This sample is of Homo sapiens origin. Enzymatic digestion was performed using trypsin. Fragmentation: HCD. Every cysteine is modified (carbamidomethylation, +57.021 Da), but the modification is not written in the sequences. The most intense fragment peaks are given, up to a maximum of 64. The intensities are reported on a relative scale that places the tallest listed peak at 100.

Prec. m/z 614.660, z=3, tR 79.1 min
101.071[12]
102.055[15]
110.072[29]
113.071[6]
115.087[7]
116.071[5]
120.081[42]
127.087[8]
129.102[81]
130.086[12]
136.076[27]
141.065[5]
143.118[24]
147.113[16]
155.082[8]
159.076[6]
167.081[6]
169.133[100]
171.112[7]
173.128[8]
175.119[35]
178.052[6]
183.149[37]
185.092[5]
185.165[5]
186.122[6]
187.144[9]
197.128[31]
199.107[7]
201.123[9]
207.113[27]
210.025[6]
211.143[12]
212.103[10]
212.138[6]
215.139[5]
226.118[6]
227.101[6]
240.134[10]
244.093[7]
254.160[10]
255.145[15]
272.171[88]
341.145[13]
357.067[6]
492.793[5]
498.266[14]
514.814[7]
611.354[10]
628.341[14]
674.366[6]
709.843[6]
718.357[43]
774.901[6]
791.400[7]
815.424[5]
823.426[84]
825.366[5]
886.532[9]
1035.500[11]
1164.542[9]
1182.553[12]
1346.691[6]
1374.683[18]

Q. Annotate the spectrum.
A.
- 175.12: y1 +R
- 272.17: y2 +P
- 498.27: y4 +PE
- 611.35: y5 +I
- 1182.55: y10
- 718.36: y12++ +PR
- 774.90: y13++ +L
- 823.43: y14++ +P
- 197.13: b2 +PV
- 254.16: y2-H2O
- 255.15: y2-NH3
- 1164.54: y10-H2O
- 709.84: y12-NH3++
- 169.13: a2
- 127.09: int(PG-CO)
- 155.08: int(PG)
- 183.15: int(PL-CO)
- 199.11: int(PE-CO)
- 211.14: int(PL)
- 227.10: int(PE)
- 101.07: immonium Q
- 102.06: immonium E

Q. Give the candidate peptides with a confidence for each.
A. PVPLPRPGQCEIPEPR
Match confidence: 99%

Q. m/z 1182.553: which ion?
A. At m/z 1182.553 the ion is y10, which denotes the last 10 residues (PGQCEIPEPR), charge 1+.

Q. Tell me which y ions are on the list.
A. y1, y2, y4, y5, y10, y12, y13 and y14.

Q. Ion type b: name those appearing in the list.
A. b2.

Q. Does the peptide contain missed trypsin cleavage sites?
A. No, none.